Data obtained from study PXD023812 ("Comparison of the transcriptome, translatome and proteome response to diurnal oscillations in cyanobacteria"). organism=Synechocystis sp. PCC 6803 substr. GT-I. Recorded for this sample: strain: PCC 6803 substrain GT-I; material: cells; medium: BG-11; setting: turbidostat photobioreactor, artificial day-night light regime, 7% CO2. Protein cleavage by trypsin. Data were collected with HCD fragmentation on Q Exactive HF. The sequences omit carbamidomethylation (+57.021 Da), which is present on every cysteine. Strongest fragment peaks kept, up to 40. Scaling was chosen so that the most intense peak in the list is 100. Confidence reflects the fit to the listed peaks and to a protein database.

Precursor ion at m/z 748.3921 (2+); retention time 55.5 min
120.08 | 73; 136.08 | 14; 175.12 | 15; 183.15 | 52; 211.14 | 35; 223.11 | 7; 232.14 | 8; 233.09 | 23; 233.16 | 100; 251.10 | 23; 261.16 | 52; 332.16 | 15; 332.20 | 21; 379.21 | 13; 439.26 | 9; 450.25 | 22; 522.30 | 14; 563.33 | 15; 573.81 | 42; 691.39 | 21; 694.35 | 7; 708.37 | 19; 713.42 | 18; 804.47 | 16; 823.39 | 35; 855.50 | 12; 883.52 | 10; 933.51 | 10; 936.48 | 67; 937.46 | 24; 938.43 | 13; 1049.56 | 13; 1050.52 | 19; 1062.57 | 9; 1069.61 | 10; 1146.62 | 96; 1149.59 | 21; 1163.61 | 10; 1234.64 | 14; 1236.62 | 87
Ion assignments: y1 175.12, y4 522.30, y6 708.37, y7 823.39, y8 936.48, y9 1049.56, y10 1146.62, y10++ 573.81, b2 251.10, b2-H2O 233.09, b3-H2O 332.16, a2 223.11, int(PILD) 439.26, immonium Y 136.08
What it could be: {"YSVPILDADLYAR": "99%"}
Formula: C69H106N16O21
Monoisotopic mass: 1494.7718 Da
Share of listed intensity explained: 36%
Protein: Dephospho-CoA kinase (coaE, Q55515)
Position in protein: 32-44
Taxon: Synechocystis sp.
Observed mass: 1494.770 Da
Order taken from the database: Y1-S2, A8-D9, L10-A12